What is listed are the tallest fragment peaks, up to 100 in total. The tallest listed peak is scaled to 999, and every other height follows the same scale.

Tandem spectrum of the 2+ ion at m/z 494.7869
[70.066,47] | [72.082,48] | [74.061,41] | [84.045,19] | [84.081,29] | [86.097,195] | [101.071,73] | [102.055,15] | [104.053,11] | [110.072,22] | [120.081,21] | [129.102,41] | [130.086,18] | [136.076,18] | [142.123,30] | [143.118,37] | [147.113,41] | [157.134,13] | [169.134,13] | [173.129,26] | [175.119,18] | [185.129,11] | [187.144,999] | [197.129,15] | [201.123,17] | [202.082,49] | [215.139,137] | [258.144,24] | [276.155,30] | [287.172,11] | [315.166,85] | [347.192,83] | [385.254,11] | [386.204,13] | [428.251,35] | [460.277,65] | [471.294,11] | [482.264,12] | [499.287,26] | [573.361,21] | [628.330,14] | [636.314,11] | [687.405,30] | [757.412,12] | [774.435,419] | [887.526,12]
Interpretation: TISNILAEK
Estimated confidence: confident
PTMs: none | Precursor mass error: -0.8 ppm | Share of listed intensity explained: 85% | Bond coverage: 8 of 8 | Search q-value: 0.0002 | Measured neutral mass: 987.559 Da | Residues whose order the peaks leave open: none
Explained peaks:
  147.113 y1
  276.155 y2
  347.192 y3
  460.277 y4
  573.361 y5
  687.405 y6
  774.435 y7
  887.526 y8
  215.139 b2
  129.102 y1-H2O
  130.086 y1-NH3
  258.144 y2-H2O
  757.412 y7-NH3
  197.129 b2-H2O
  74.061 a1
  187.144 a2
  157.134 LA-CO internal
  173.129 IS-CO internal
  185.129 LA internal
  201.123 IS internal
  202.082 SN internal
  315.166 ISN internal
  428.251 ISNI internal
  84.045 immonium E-H2O
  84.081 immonium K-NH3
  86.097 immonium L/I
  102.055 immonium E

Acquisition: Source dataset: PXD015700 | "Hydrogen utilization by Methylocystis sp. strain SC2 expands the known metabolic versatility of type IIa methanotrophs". Species sampled: Methylocystis hydrogenophila. The sample: strain: SC2; material: cells. Protease: trypsin. Data were collected on Q Exactive.